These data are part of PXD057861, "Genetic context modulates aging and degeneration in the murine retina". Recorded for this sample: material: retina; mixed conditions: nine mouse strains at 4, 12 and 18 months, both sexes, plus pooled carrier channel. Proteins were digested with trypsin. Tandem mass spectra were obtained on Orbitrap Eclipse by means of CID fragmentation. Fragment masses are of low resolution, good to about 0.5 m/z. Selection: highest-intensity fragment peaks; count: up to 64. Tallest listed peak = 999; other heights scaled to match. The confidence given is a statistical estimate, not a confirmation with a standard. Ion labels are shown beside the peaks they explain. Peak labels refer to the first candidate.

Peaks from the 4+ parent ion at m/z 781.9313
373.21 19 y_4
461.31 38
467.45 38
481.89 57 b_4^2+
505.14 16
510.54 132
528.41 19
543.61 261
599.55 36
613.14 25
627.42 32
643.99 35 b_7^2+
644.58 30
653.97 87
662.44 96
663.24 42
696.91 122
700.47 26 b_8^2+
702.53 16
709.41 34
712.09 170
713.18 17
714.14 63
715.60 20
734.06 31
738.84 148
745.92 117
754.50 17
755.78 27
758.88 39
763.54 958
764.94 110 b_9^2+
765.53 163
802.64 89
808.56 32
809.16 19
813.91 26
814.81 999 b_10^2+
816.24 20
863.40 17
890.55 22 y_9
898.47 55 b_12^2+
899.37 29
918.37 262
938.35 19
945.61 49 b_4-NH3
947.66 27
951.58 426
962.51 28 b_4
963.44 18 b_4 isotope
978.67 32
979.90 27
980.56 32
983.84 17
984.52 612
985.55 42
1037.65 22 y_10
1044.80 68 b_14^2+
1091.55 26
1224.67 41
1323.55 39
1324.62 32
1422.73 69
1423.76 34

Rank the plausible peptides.
(tmtpro)-K(tmtpro)GPAPLNLEVPAYEFTSDDVVVVG [secure, 99%]

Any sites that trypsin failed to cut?
Total missed: 1 (after K1).

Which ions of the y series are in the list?
y4, y9 and y10.